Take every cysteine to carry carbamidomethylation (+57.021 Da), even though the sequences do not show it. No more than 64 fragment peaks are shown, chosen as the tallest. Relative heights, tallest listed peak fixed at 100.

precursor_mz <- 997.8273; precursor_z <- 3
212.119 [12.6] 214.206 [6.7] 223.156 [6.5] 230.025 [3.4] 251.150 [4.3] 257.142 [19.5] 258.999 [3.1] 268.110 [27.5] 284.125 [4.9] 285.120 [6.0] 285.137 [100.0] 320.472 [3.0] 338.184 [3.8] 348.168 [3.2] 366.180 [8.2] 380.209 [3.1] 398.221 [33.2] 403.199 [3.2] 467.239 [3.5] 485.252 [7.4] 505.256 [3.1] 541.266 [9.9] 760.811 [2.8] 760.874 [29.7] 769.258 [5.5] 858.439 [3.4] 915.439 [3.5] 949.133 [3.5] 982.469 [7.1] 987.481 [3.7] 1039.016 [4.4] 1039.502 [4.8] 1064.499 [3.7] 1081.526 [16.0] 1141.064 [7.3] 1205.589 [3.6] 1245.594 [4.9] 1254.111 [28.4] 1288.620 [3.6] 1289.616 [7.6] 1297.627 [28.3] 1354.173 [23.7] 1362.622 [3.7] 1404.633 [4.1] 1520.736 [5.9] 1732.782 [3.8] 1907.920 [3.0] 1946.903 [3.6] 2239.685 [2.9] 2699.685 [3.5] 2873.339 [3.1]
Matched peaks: 505.256 = y4; 1081.526 = y9; 541.266 = y9^2+; 1520.736 = y14; 760.874 = y14^2+; 982.469 = y18^2+; 1039.016 = y19^2+ +L; 1141.064 = y21^2+ +GF; 1205.589 = y22^2+ +E; 1254.111 = y23^2+ +P; 1297.627 = y24^2+ +S; 1354.173 = y25^2+ +I; 285.137 = b2 +FH; 398.221 = b3 +I; 485.252 = b4 +S; 915.439 = b8; 1064.499 = y9-17; 1404.633 = y13-17; 1732.782 = y16-17; 1946.903 = y18-17; 1245.594 = y23-17^2+; 1288.620 = y24-18^2+; 380.209 = b3-18; 467.239 = b4-18; 257.142 = a2; 223.156 = internal HI-28; 251.150 = internal HI; 284.125 = internal PEG; 338.184 = internal HIS
Suggested sequence: FHISPEGFLTINDVGPADAGRYECVAR (good, 90%)
Mods: only the fixed ones
Chemical formula: C132H199N37O41S
Theoretical neutral mass: 2990.4345 Da
Precursor mass error: +8.5 ppm
Explained intensity: 75%
Bonds covered: 10 of 26
Protein's organism: Homo sapiens
Order taken from the database: F1-H2, G7-F8, T10-D13, V14-D18, A19-E23, C24-R27

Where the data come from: Organism: Homo sapiens. Recorded for this sample: strain: MDA-MB-231; material: conditioned medium (secretome); health: breast cancer; time: 48 h conditioning. The enzyme used for digestion was trypsin. These spectra were measured on Q Exactive HF.